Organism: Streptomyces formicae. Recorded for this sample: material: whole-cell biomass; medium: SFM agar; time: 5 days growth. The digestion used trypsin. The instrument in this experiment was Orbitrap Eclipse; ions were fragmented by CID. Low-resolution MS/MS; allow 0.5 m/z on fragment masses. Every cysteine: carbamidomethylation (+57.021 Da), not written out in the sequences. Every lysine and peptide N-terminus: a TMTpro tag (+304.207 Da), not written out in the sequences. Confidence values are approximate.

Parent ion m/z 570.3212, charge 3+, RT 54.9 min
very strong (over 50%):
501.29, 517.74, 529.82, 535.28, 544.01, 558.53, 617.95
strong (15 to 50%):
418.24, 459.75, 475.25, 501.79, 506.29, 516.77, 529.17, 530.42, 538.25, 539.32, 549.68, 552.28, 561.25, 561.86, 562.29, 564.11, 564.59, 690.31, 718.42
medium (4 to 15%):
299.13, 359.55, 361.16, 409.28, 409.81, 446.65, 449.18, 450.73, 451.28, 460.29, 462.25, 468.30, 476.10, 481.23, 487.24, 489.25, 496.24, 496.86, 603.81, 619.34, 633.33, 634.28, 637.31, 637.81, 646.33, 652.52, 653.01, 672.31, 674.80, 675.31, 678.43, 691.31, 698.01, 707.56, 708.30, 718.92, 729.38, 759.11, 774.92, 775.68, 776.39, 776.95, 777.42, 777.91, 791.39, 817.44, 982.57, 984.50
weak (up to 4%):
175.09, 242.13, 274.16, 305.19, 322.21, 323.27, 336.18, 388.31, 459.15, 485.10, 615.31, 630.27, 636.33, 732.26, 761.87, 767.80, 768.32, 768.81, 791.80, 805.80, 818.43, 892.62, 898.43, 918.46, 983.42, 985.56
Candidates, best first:
1. GGSLVVTTGASGGSVR [99%]
Modified residues: only the fixed ones | Molecular formula: C65[13C]7H126N20[15N]2O25 | Calculated mass: 1707.9440 Da | Bonds covered: 13 of 15 | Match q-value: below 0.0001
Labelled peaks:
y(1): 175.09
y(2): 274.16
y(3): 361.16
b(6)^2: 409.28
y(4): 418.24
b(7)^2: 459.75
y(5): 475.25
y(5) M+1: 476.10
y(11)^2: 496.24
b(8)-H2O^2: 501.29
b(3): 506.29
b(9)-H2O^2: 529.82
y(6): 562.29
p-H2O^3: 564.59
y(7)-H2O: 615.31
b(11)^2: 617.95
b(4): 619.34
y(7): 633.33
y(7) M+1: 634.28
b(13)^2 or y(15)^2: 674.80
y(8): 690.31
y(8) M+1: 691.31
b(5) or b(14)^2: 718.42
b(15)-H2O^2: 759.11
y(9): 791.39
b(6): 817.44
b(6) M+1: 818.43
b(7): 918.46